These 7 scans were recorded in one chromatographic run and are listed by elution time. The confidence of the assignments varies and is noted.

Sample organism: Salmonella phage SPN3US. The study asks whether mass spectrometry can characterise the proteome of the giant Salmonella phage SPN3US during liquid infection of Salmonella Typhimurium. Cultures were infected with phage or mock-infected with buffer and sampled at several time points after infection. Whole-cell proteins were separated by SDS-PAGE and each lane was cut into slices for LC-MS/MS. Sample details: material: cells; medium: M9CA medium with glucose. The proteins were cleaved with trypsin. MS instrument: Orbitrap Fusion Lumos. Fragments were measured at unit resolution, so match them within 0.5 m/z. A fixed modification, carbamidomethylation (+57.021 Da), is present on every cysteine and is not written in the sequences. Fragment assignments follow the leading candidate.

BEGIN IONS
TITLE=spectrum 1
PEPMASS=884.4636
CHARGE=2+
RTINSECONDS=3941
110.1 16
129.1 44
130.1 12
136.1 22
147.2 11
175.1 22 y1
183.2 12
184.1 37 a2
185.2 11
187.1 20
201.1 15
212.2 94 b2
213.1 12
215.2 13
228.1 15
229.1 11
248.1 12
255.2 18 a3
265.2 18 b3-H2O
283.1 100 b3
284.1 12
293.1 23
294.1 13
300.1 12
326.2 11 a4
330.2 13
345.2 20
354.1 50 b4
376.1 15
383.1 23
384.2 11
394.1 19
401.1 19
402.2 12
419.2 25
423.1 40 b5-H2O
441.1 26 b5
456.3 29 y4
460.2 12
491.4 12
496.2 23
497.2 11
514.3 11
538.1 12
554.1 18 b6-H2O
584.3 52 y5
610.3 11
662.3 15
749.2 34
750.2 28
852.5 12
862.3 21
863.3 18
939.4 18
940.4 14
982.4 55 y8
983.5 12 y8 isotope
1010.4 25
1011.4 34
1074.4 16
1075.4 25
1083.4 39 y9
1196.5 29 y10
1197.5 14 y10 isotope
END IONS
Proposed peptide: [+26.0157]-NAAASMITPWDKPAIR
Probability: 85%
Other possibilities: anything else (prob. 15%)
Modified residues: an acetaldehyde adduct on the N-terminus
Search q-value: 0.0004
Protein match: Putative major capsid protein (SPN3US_0075, G5DEG8)
Position in protein: 514-529
Precursor neutral mass: 1766.913 Da
Stretches of unproven order: N1-A2, P9-D11, P13-I15

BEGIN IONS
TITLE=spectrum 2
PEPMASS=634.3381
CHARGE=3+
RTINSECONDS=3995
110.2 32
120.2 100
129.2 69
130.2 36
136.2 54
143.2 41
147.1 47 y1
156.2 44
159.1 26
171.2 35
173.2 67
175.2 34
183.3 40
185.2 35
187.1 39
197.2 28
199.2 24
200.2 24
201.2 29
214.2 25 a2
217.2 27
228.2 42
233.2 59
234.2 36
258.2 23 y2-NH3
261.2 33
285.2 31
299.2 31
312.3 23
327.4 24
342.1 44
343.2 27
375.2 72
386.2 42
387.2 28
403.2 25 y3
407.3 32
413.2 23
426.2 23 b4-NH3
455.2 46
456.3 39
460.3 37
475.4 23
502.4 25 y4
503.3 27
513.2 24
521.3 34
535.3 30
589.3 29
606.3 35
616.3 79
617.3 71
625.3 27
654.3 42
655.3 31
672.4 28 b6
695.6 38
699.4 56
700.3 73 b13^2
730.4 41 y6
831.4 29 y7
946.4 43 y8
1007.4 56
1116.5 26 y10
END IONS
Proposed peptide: QINSQTLGLDTLN[+0.9840]VQQK
Probability: 70%
Other possibilities: QINSQTLGLDTLNVQQ[+0.9840]K (prob. 20%); QINSQTLGLDTLNVQ[+0.9840]QK (prob. 5%)
Same sequence; the site is what is uncertain.
Precursor neutral mass: 1899.992 Da

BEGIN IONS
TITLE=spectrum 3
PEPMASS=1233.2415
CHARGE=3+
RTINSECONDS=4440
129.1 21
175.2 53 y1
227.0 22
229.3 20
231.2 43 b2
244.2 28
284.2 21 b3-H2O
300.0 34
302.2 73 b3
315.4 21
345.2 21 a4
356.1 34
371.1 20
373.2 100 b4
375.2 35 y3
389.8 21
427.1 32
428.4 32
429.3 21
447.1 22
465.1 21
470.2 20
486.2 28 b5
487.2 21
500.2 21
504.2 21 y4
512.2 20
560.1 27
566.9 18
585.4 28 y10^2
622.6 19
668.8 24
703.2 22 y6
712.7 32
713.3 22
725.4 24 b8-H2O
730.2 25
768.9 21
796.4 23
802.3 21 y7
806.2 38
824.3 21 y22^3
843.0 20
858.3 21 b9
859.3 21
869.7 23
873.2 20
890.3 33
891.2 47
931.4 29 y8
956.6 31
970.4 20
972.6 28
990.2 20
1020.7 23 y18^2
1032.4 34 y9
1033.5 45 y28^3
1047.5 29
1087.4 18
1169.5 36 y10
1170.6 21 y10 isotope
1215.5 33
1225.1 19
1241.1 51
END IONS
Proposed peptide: TEAAIDAADEKIEN[+0.9840]GEEMPEEAIAHTEVAQESIR
Probability: 35%
Other possibilities: TEAAIDAADEKIENGEEMPEEAIAHTEVAQESIR as its M+1 isotope (prob. 20%); anything else (prob. 45%)
A deamidated peptide is hard to tell from a heavier isotope of the unmodified one.
Precursor neutral mass: 3696.703 Da

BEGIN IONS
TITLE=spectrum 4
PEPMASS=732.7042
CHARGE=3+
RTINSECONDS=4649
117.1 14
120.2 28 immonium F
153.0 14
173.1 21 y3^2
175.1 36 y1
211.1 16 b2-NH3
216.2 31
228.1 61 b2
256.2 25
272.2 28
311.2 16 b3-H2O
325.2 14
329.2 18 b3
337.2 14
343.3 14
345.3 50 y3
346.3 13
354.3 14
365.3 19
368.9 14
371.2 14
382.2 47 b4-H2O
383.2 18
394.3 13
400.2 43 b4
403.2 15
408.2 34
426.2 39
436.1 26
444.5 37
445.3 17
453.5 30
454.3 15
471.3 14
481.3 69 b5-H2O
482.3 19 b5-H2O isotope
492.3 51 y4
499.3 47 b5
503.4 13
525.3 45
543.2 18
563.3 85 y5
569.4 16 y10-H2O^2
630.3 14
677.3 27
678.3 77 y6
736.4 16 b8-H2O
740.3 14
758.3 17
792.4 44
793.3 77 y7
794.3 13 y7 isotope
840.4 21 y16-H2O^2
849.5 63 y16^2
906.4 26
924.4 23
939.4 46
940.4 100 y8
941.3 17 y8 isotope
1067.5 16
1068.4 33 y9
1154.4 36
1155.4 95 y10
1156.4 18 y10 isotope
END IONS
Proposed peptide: VQTAVPGTSTVSQFDN[+0.9840]AFGIR
Probability: 65%
Other possibilities: VQTAVPGTSTVSQ[+0.9840]FDNAFGIR (prob. 25%)
Same sequence; the site is what is uncertain.
Protein match: Uncharacterized protein (SPN3US_0022, G5DEB5)
Position in protein: 34-54
Precursor neutral mass: 2195.091 Da

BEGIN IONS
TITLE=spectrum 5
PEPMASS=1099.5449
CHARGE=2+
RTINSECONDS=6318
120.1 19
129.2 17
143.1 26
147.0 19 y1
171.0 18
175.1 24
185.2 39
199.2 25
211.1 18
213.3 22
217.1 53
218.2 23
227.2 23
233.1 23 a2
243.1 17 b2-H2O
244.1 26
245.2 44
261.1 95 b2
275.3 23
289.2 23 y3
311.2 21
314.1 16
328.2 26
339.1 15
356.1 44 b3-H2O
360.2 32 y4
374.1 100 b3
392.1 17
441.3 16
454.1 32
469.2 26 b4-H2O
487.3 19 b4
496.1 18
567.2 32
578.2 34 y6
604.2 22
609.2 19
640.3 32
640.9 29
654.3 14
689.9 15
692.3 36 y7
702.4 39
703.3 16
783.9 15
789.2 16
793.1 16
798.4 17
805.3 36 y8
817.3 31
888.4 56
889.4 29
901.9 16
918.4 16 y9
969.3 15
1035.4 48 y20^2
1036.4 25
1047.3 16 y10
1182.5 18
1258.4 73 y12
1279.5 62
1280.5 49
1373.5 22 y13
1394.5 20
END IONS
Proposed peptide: EMLIAD[-18.0106]GIDPNELLNSMAAAK
Probability: 70%
Other possibilities: EMLIADGID[-18.0106]PNELLNSMAAAK (prob. 15%); anything else (prob. 15%)
Same sequence; the site is what is uncertain.
Precursor neutral mass: 2197.075 Da

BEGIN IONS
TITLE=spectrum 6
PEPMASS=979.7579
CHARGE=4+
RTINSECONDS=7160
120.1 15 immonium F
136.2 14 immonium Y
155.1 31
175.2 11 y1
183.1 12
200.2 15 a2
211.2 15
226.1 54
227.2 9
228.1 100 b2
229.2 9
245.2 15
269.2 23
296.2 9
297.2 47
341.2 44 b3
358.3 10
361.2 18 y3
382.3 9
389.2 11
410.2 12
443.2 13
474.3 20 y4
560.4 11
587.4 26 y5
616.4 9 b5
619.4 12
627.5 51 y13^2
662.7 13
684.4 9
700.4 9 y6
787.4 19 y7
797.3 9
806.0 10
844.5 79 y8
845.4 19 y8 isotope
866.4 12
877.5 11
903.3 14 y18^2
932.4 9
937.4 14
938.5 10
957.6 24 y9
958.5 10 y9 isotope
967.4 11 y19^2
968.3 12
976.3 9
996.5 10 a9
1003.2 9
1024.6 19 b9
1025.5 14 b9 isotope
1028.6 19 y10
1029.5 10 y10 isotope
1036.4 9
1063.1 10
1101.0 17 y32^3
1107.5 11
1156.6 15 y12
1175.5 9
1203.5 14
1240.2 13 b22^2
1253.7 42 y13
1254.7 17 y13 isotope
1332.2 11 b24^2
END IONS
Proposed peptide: LNLFQLSAHPGIVQEGYDETDEIAPGAALGSLLLSVR + a sodium ion in place of a proton (+21.982 Da) (site open)
Probability: 90%
Protein match: Putative major capsid protein (SPN3US_0075, G5DEG8)
Position in protein: 267-303
Precursor neutral mass: 3915.002 Da

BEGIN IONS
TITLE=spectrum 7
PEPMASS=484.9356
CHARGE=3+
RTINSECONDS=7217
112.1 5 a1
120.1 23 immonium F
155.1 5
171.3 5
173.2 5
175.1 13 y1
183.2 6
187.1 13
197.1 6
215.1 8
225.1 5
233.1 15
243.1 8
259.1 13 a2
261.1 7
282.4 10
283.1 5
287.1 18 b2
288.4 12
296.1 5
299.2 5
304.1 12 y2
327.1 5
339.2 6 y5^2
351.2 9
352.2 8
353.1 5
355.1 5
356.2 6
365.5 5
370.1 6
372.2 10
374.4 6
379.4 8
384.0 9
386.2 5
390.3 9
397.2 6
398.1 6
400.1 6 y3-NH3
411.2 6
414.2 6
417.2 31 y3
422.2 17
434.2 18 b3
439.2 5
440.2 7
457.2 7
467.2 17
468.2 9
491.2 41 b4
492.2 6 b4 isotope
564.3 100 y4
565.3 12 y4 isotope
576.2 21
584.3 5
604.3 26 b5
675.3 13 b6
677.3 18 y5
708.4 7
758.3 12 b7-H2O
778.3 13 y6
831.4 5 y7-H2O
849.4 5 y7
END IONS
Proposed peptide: [+26.0157]-IFM[+15.9949]GLATIFLER
Probability: 85%
Other possibilities: anything else (prob. 15%)
Modified residues: an acetaldehyde adduct on the N-terminus and oxidation on M3
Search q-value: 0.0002
Precursor neutral mass: 1451.785 Da
Stretches of unproven order: I1-F2